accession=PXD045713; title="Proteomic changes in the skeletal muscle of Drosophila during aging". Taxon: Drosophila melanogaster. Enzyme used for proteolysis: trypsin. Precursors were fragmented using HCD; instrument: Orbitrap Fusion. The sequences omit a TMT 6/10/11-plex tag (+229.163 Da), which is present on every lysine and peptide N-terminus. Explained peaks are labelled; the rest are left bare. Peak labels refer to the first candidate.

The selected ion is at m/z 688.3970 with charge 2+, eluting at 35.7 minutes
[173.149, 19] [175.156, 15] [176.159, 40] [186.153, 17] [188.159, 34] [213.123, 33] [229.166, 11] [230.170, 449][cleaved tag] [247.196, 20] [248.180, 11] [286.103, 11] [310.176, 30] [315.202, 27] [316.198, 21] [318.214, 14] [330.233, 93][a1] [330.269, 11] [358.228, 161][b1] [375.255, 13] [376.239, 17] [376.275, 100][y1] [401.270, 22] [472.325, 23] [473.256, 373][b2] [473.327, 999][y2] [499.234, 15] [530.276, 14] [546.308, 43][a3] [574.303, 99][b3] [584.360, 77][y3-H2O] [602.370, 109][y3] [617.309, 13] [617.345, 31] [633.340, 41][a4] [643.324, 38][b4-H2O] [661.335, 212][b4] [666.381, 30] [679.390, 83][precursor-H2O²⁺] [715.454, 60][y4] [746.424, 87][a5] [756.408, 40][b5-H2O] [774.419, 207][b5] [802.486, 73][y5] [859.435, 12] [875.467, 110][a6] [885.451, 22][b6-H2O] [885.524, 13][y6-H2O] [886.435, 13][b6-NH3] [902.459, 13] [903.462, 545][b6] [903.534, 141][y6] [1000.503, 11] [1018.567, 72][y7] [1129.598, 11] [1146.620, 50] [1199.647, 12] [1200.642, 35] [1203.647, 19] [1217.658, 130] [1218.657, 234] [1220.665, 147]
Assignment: QDTSLEPK
Reliability: very high
Monoisotopic mass: 1374.7760 Da
Intensity explained: 79%
Bond coverage: 7 of 7
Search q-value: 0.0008
Source protein: Enhancer of mRNA-decapping protein 4 homolog (Ge-1, Q9VKK1)
Protein positions: 936-943
Neutral mass: 1374.779 Da